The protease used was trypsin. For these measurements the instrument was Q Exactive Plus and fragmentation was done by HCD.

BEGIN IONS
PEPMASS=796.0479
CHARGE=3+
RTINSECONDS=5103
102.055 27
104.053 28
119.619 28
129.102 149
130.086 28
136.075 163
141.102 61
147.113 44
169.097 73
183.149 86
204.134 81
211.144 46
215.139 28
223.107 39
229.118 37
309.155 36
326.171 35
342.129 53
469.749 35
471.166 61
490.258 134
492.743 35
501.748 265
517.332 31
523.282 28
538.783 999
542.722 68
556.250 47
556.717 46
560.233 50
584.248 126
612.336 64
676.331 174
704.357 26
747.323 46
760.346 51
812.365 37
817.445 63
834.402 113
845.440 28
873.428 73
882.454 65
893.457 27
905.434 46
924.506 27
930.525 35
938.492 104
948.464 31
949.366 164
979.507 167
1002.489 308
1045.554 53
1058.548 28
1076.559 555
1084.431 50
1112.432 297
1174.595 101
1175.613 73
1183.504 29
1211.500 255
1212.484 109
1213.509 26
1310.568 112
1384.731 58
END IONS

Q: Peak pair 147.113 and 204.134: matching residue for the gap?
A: That is a gap of 57.021, so it matches glycine (G) (residue mass 57.021).

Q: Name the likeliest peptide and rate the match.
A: MDSHIYSDYVVPPSYDSLLGK
Chance of being right: 99%

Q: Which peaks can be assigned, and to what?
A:
imm M	104.053
y(1)-H2O	129.102
y(1)-NH3	130.086
imm Y	136.075
y(1)	147.113
y(2)	204.134
b(4)	471.166
y(9)^2	490.258
y(5)	517.332
y(10)^2	538.783
a(5)	556.250
b(9)^2	556.717
int(PPSYD)	560.233
b(5)	584.248
y(8)	882.454
b(8)	949.366
y(9)	979.507
y(10)-H2O	1058.548
y(10)	1076.559
a(9)	1084.431
b(9)	1112.432
a(10)	1183.504
b(10)	1211.500
b(11)	1310.568